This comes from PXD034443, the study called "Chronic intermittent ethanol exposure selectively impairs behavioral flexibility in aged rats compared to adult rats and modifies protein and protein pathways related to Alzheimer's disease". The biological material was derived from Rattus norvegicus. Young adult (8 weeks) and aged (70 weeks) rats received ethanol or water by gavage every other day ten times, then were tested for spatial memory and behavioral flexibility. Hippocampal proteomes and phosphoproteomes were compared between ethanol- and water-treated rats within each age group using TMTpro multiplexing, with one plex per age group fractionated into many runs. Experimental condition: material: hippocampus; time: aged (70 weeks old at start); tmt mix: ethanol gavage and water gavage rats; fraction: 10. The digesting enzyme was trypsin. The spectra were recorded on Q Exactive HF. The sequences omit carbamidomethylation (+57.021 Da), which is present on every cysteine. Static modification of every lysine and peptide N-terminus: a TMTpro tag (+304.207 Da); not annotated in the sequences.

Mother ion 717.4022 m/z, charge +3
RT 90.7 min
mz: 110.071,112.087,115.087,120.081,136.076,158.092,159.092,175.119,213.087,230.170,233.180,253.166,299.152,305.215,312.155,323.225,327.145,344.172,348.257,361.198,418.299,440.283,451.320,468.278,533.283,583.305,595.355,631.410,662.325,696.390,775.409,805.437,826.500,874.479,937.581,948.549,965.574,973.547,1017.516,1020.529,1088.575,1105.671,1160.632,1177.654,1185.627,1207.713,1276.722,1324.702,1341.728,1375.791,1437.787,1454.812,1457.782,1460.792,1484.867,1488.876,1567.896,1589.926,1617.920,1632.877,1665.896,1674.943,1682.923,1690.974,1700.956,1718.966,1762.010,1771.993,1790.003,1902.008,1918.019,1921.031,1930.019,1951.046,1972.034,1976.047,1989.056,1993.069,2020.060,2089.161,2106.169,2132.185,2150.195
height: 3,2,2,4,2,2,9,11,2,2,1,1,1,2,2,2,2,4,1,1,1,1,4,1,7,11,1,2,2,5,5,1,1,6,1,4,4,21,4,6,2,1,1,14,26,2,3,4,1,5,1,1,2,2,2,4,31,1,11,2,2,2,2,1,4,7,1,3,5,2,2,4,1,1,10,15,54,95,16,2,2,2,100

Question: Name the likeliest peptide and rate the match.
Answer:
1. YDLLRPDVVLETAWR - confident

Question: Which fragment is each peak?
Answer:
y1 +R: 175.119
y2 +W: 361.198
y4 +TA: 533.283
y5 +E: 662.325
y6 +L: 775.409
y7 +V: 874.479
y8 +V: 973.547
y9 +D: 1088.575
y10 +P: 1185.627
y11 +R: 1341.728
y12 +L: 1454.812
y13 +L: 1567.896
y14 +D: 1682.923
b1 +Y: 468.278
b2 +D: 583.305
b3 +L: 696.390
b5 +LR: 965.574
b7 +PD: 1177.654
b8 +V: 1276.722
b9 +V: 1375.791
b10 +L: 1488.876
b11 +E: 1617.920
b12 +T: 1718.966
b13 +A: 1790.003
y1-NH3: 158.092
y2-NH3: 344.172
y11-NH3: 1324.702
y12-NH3: 1437.787
y14-NH3: 1665.896
b5-NH3: 948.549
b7-NH3: 1160.632
b12-H2O: 1700.956
b13-H2O: 1771.993
a1: 440.283
a5: 937.581
a11: 1589.926
a12: 1690.974
a13: 1762.010
precursor: 2150.195
int. PD: 213.087
int. PDV: 312.155
Imm-R-NH3: 112.087
Imm-Y: 136.076
Imm-W: 159.092
tag ion: 305.215